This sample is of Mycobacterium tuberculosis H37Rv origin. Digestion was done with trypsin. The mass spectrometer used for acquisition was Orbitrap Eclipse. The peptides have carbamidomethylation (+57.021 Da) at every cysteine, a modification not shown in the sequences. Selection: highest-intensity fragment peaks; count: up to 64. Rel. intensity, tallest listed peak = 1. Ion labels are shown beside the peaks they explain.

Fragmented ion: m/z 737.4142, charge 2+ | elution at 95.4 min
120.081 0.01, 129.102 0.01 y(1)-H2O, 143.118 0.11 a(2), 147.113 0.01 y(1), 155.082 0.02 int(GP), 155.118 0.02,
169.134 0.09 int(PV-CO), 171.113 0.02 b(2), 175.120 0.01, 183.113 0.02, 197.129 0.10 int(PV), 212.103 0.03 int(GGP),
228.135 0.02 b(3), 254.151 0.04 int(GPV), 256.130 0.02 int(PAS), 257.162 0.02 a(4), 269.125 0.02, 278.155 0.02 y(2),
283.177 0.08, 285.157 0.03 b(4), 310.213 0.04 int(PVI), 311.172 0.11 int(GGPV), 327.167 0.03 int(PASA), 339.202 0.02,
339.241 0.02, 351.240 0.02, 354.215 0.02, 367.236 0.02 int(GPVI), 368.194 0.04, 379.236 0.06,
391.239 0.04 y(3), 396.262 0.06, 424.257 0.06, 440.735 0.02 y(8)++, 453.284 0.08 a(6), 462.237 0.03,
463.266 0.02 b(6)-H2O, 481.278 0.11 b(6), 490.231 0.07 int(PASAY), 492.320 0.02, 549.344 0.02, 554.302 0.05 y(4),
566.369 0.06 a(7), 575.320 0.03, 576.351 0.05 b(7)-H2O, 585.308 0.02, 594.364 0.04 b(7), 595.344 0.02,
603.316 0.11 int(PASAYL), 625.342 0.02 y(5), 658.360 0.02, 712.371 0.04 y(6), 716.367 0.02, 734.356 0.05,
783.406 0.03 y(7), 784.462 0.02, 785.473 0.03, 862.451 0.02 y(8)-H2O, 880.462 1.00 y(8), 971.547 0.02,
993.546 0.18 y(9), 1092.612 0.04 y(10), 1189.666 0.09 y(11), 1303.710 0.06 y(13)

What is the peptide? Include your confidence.
GIGGPVIPASAYLMK, probability 0.99

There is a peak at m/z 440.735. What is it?
That's y(8)++ at m/z 440.735, in other words the last 8 residues (PASAYLMK), charge 2+.

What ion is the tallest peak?
Ion y(8) is the peak at m/z 880.462: the last 8 residues (PASAYLMK), charge 1+.

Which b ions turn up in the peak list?
b2, b3, b4, b6 and b7.

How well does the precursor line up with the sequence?
We calculate m/z 737.4103, so the error is +5.2 ppm.